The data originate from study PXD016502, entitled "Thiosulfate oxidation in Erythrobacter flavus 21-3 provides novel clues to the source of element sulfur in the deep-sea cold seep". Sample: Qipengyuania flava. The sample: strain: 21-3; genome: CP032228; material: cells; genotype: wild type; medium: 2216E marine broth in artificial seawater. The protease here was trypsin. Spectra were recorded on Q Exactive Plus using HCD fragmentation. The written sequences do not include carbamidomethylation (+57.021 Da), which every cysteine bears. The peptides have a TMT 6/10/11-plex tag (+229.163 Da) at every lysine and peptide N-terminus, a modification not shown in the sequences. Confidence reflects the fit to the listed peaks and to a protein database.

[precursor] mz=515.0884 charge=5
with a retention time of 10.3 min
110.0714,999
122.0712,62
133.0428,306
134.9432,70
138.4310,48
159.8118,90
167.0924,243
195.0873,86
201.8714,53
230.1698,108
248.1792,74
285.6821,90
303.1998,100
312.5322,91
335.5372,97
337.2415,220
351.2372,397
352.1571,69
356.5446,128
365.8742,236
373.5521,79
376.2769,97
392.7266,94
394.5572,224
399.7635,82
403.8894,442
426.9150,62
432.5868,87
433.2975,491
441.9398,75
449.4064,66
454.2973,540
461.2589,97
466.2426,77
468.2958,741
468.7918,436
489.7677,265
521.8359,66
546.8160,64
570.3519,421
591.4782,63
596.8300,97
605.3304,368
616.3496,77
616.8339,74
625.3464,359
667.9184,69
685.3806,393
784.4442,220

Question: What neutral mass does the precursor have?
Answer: 2570.406 Da, obtained as 5 × (m/z − 1.00728).

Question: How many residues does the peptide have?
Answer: 17 residues in total.

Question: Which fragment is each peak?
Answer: 110.0714 -> Imm-H, 133.0428 -> Imm-C(cam), 167.0924 -> int GH-CO, 195.0873 -> int GH, 230.1698 -> intact tag, 285.6821 -> y3²⁺, 312.5322 -> b4³⁺, 351.2372 -> b2²⁺, 365.8742 -> b5³⁺, 376.2769 -> y1, 392.7266 -> y5²⁺, 399.7635 -> b3²⁺, 403.8894 -> b6³⁺, 433.2975 -> y2, 461.2589 -> y6²⁺, 468.2958 -> b4²⁺, 489.7677 -> y7²⁺, 570.3519 -> y3, 596.8300 -> y9²⁺, 605.3304 -> b6²⁺, 616.3496 -> y10-H2O²⁺, 616.8339 -> y10-NH3²⁺, 625.3464 -> y10²⁺, 685.3806 -> y4, 784.4442 -> y5

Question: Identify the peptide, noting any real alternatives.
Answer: NKPHCNIGTIGHVDHGK
ID confidence: firm

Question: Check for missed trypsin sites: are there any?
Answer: No, none.

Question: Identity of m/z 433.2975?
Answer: m/z 433.2975 is labelled y2, which refers to the last 2 residues (GK), charge 1+.

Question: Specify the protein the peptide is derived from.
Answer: Elongation factor Tu (tuf1, A0A3T1CJW6), residues 9 to 25; number of other genes with the same peptide: 1.